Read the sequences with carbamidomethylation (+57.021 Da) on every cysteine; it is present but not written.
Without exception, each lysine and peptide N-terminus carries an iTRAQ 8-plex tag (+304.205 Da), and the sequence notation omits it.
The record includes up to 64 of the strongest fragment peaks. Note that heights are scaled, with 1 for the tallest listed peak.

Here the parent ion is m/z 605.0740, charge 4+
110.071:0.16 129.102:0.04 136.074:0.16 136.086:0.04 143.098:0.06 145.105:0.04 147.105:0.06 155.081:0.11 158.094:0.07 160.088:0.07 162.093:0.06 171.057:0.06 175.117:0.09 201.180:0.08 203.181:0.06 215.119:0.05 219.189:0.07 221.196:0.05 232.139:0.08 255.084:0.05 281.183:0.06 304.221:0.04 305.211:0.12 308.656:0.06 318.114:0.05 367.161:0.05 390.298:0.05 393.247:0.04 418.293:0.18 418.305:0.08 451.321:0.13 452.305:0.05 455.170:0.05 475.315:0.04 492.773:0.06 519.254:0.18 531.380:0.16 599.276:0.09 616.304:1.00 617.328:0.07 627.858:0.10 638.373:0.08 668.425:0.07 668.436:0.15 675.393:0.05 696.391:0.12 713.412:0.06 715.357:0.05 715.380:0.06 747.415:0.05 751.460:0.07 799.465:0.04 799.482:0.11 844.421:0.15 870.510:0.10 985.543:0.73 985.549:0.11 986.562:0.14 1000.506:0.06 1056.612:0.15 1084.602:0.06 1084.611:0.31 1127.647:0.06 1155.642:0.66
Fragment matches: 175.117 -> y(1) +R | 232.139 -> y(2) +G | 519.254 -> y(5) +GTE | 616.304 -> y(6) +P | 308.656 -> y(6)++ | 715.380 -> y(7) +V | 844.421 -> y(8) +E | 1000.506 -> y(10) +GV | 418.293 -> b(1) +L | 531.380 -> b(2) +L | 668.436 -> b(3) +H | 799.482 -> b(4) +M | 870.510 -> b(5) +A | 985.543 -> b(6) +D | 1084.611 -> b(7) +V | 1155.642 -> b(8) +A | 627.858 -> b(9)++ +V | 158.094 -> y(1)-NH3 | 599.276 -> y(6)-NH3 | 390.298 -> a(1) | 1056.612 -> a(7) | 1127.647 -> a(8) | 155.081 -> internal PG | 318.114 -> internal MAD | 455.170 -> internal HMAD | 110.071 -> immonium H | 136.074 -> immonium Y | 305.211 -> whole tag
Peptide candidates:
#1 LLHMADVAVYGVEVPGTEGR	high, 99%
Calculated monoisotopic mass: 2416.2727 Da
Precursor error: -2.4 ppm
Matched intensity: 70%
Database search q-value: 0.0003
Protein: Long-chain fatty acid transport protein 4 (Slc27a4, Q91VE0)
Residues: 528-547
Measured neutral mass: 2416.267 Da
Order not fixed by the main ion series: G11-V12, G16-E18

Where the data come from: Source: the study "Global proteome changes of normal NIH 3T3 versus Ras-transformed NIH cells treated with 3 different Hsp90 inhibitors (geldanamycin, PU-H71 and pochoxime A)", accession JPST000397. Organism(s): Mus musculus. The sample: material: cultured fibroblast cells; time: 24 h treatment; medium: DMEM with 10% fetal bovine serum; mixed in run: normal NIH-3T3 and Ras-transformed NIH-3T3 cells treated with vehicle (DMSO), geldanamycin, PU-H71 or pochoxime A. Proteins were subjected to digestion with trypsin. The spectra were recorded on TripleTOF 5600.